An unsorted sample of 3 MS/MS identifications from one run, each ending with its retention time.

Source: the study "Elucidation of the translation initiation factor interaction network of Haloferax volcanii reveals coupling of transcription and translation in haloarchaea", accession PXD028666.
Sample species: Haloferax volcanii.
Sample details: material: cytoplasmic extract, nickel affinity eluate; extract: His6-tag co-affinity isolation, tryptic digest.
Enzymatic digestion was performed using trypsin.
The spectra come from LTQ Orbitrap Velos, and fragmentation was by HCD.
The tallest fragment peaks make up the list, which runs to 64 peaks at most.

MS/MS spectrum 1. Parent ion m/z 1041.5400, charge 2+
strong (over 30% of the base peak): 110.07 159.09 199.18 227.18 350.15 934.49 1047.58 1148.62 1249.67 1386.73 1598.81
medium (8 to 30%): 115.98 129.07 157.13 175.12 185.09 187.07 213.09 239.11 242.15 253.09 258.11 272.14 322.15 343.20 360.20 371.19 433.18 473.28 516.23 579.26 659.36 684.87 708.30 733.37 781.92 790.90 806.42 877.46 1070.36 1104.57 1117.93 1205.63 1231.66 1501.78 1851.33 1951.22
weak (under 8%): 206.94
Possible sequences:
1) ILAGEPDHTTLGAFWLANR (99%)
Peak annotations:
110.07	Imm-H
129.07	AG internal
159.09	Imm-W
175.12	y1
185.09	PD-CO internal
187.07	GE internal
199.18	a2
213.09	PD internal
227.18	b2
239.11	HT internal
242.15	LAG internal
253.09	DH internal
258.11	AGE internal
272.14	y2-NH3
343.20	TLGA internal
350.15	PDH internal
360.20	y3
473.28	y4
659.36	y5
684.87	y12-H2O 2+
790.90	y14-H2O 2+
806.42	y6
934.49	y8
1047.58	y9
1148.62	y10
1205.63	b12
1231.66	y11-H2O
1249.67	y11
1386.73	y12
1598.81	y14
Recorded at 104.7 min

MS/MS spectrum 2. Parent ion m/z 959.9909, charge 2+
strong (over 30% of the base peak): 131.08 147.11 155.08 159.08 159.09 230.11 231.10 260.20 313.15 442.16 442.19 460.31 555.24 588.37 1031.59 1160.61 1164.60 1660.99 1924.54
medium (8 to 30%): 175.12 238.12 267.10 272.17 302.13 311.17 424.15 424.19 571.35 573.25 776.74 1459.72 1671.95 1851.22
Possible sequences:
1) SAATEWLENDTIQSLLK (99%)
Peak annotations:
131.08	a2
147.11	y1
159.08	b2
159.09	Imm-W
230.11	b3
231.10	TE internal
260.20	y2
302.13	ATE internal
313.15	b4-H2O
442.19	b5-H2O
460.31	y4
571.35	y5-NH3
588.37	y5
1031.59	y9
1160.61	y10
Recorded at 124.3 min

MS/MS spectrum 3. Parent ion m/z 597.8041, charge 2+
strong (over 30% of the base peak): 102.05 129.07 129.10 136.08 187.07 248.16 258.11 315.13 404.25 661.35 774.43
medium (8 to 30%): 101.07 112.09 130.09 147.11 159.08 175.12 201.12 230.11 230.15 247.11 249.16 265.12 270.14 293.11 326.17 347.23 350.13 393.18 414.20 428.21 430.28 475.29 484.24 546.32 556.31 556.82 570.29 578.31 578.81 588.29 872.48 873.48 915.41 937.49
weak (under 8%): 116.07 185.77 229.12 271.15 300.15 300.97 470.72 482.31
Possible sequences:
1) AGEYLDAAGVTK (99%)
Peak annotations:
101.07	a2
102.05	Imm-E
129.07	b2
129.10	y1-H2O
130.09	y1-NH3
136.08	Imm-Y
147.11	y1
159.08	GE-CO internal
187.07	GE internal
201.12	VT internal
229.12	LD internal
230.11	a3
230.15	y2-H2O
248.16	y2
258.11	b3
265.12	EY-CO internal
293.11	EY internal
300.15	LDA internal
315.13	DAAG internal
347.23	y3
350.13	GEY internal
404.25	y4
475.29	y5
546.32	y6
661.35	y7
774.43	y8
937.49	y9
Recorded at 49.3 min